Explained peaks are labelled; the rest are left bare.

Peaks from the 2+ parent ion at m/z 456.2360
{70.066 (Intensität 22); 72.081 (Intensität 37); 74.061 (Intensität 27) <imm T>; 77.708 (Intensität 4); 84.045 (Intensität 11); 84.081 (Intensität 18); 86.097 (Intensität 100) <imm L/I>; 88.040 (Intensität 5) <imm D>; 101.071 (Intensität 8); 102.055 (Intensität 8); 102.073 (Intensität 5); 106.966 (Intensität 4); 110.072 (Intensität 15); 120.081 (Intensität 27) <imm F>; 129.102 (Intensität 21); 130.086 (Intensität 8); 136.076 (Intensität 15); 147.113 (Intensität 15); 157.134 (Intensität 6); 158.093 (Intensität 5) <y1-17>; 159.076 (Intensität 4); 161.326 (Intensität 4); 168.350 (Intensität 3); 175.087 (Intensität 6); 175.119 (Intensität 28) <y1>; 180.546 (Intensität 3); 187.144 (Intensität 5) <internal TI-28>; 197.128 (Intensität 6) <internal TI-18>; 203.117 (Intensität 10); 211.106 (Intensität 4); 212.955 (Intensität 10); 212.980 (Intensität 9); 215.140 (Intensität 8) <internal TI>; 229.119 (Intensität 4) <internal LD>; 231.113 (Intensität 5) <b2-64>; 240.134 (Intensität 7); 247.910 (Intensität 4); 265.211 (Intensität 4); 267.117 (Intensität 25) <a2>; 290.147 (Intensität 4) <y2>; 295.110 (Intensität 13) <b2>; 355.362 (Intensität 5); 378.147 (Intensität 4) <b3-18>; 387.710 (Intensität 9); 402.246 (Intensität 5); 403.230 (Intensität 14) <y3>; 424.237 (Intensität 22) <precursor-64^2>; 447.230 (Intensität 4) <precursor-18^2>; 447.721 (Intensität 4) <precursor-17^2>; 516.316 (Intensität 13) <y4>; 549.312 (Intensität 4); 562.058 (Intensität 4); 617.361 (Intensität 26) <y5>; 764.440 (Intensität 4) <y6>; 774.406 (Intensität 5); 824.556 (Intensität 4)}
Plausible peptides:
* M[Oxidation]FTILDR (confidence 99%)
Modified residues: oxidation on M1 | Molecular formula: C40H66N10O12S | Bonds covered: 6 of 6 | Source protein: Exocyst complex component 3 (EXOC3, Q0V8C2) | Observed mass: 910.457 Da | Order taken from the database: none

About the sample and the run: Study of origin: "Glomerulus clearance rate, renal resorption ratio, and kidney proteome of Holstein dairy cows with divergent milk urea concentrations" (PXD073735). The origin of the sample is Bos taurus. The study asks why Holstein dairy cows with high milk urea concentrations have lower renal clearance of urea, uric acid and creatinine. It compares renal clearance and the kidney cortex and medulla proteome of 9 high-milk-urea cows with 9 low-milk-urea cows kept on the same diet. Conditions of this sample: strain: German Holstein; material: kidney cortex and medulla; medium: total mixed ration, 15% crude protein. The proteins underwent trypsin digestion. Instrument for these spectra: Q Exactive HF.